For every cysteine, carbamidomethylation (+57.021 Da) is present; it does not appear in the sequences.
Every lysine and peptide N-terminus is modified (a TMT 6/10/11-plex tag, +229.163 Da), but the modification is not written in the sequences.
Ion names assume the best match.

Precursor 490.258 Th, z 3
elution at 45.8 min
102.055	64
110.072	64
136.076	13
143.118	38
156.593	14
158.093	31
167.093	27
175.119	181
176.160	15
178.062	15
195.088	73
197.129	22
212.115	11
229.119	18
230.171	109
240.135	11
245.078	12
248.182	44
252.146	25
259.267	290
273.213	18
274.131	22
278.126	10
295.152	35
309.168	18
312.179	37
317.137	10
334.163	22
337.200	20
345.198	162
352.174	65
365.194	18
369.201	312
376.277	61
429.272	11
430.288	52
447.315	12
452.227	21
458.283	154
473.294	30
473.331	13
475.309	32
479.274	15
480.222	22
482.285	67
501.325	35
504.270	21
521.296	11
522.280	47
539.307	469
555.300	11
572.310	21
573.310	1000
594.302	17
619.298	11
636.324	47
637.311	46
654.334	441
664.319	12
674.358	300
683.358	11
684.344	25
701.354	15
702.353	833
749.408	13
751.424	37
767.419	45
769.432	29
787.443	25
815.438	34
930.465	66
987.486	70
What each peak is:
175.119  y1 +R
312.179  y2 +H
156.593  y2^2
369.201  y3 +G
482.285  y4 +I
539.307  y5 +G
654.334  y6 +D
767.419  y7 +I
345.198  b1 +D
458.283  b2 +L
573.310  b3 +N[Deamidated]
702.353  b4 +E
815.438  b5 +I
930.465  b6 +D
987.486  b7 +G
158.093  y1-NH3
295.152  y2-NH3
352.174  y3-NH3
522.280  y5-NH3
636.324  y6-H2O
637.311  y6-NH3
749.408  y7-H2O
555.300  b3-H2O
684.344  b4-H2O
430.288  a2
674.358  a4
787.443  a5
167.093  internal-GH-CO
195.088  internal-GH
229.119  internal-LN[Deamidated]
245.078  internal-N[Deamidated]E
365.194  internal-GIGH
102.055  imm E
110.072  imm H
230.171  cleaved tag
Candidates:
* DLN[Deamidated]EIDGIGHR (confidence 0.99)
Chemical formula: C59[13C]4H102N17[15N]O22; Monoisotopic mass: 1467.7521 Da; Share of listed intensity explained: 83%; Bonds covered: 10 of 10; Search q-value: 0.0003; Protein match: Acetate kinase (ackA, P37877); Position in protein: 79-89; Neutral mass: 1467.752 Da

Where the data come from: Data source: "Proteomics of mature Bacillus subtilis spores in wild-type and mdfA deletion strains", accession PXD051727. The sample material stems from Bacillus subtilis PY79. Sample details: strain: PY79; material: mature spores; extract: high pH reversed-phase peptide fraction; fraction: 1. Cleaved with trypsin. The peptides were measured on Orbitrap Fusion.